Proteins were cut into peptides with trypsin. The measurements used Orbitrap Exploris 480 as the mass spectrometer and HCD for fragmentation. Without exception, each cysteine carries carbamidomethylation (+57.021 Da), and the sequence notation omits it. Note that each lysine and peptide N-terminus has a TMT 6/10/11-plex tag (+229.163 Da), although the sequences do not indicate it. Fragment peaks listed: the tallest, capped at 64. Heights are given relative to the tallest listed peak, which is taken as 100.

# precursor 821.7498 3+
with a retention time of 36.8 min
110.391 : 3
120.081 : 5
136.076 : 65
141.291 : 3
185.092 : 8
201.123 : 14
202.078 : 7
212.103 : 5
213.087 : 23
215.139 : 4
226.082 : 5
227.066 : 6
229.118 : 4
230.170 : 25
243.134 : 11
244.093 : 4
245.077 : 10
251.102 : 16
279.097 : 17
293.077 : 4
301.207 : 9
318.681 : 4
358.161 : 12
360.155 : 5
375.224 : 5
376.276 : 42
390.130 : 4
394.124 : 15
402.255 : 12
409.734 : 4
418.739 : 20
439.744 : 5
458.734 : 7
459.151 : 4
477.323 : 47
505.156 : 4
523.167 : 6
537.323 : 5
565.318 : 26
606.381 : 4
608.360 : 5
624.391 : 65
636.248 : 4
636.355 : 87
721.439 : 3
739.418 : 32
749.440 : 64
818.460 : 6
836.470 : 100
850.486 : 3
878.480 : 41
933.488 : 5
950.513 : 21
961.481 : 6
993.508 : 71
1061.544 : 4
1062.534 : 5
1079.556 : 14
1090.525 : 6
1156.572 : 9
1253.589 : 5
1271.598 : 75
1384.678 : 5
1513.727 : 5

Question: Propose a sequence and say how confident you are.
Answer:
1. ATYALEDYDIENPDFTK [99%]

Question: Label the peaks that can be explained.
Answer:
| m/z | ion |
|---|---|
| 120.081 | imm F |
| 136.076 | imm Y |
| 185.092 | internal PD-CO |
| 201.123 | internal DI-CO |
| 212.103 | internal NP |
| 213.087 | internal PD |
| 215.139 | internal LE-CO |
| 226.082 | internal EN-H2O |
| 227.066 | internal ED-H2O |
| 229.118 | internal DI |
| 230.170 | whole tag |
| 243.134 | internal LE |
| 244.093 | internal EN |
| 245.077 | internal ED |
| 251.102 | internal DY-CO |
| 279.097 | internal DY |
| 301.207 | b1 |
| 358.161 | internal LED |
| 360.155 | internal PDF |
| 376.276 | y1 |
| 394.124 | internal DYD |
| 402.255 | b2 |
| 409.734 | y5-H2O++ |
| 418.739 | y5++ |
| 477.323 | y2 |
| 523.167 | internal EDYD |
| 537.323 | a3 |
| 565.318 | b3 |
| 606.381 | y3-H2O |
| 608.360 | a4 |
| 624.391 | y3 |
| 636.355 | b4 |
| 721.439 | a5 |
| 739.418 | y4 |
| 749.440 | b5 |
| 818.460 | y5-H2O |
| 836.470 | y5 |
| 850.486 | a6 |
| 878.480 | b6 |
| 933.488 | y6-NH3 |
| 950.513 | y6 |
| 993.508 | b7 |
| 1061.544 | y7-H2O |
| 1062.534 | y7-NH3 |
| 1079.556 | y7 |
| 1156.572 | b8 |
| 1253.589 | b9-H2O |
| 1271.598 | b9 |
| 1384.678 | b10 |
| 1513.727 | b11 |

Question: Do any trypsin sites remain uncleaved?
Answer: None.

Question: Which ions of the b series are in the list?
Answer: b1, b2, b3, b4, b5, b6, b7, b8, b9, b10 and b11.

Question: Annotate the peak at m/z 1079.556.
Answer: The peak at m/z 1079.556 belongs to y7, i.e. the last 7 residues (ENPDFTK), charge 1+.